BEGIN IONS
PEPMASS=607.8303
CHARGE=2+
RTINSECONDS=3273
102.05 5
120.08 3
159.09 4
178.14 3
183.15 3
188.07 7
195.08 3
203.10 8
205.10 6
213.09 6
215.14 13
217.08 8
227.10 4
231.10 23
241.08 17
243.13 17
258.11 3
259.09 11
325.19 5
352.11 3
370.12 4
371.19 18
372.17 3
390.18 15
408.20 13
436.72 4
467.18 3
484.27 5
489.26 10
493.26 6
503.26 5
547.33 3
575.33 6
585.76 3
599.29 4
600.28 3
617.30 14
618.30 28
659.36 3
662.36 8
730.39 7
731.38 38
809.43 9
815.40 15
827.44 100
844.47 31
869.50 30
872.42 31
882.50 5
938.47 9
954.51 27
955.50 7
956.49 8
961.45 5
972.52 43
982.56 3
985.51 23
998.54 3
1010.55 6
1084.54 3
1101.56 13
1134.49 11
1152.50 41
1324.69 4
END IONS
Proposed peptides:
#1 IEQLLERQW [99%]
Modified residues: none
Chemical formula: C55H87N15O16
Calculated mass: 1213.6455 Da
Precursor error: +0.4 ppm
Backbone bonds with an ion: 8 of 8
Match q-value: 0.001
From protein: Protein AF-10 (MLLT10, P55197)
Residues the ladder does not order: none
Identified fragments: 827.44 [y6-NH3], 972.52 [y7], 731.38 [y5], 844.47 [y6], 618.30 [y4], 954.51 [y7-H2O], 371.19 [b3], 243.13 [b2], 215.14 [a2], 1101.56 [y8], 489.26 [y3], 955.50 [y7-NH3], 1010.55 [b8], 205.10 [y1], 882.50 [b7], 484.27 [b4], 102.05 [imm(E)], 159.09 [imm(W)], 1084.54 [y8-NH3], 258.11 [int(EQ)], 982.56 [a8], 600.28 [y4-H2O]

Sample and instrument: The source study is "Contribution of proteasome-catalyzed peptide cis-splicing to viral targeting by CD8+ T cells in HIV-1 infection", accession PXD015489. The sample under study is from Homo sapiens. Sample details: strain: C8166; material: T cell line cells; treatment: HIV-1 IIIB infection; extract: HLA class I-bound peptides (W6/32 immunoprecipitation). No protease digestion was performed before the peptides were measured. The instrument was Orbitrap Fusion Lumos.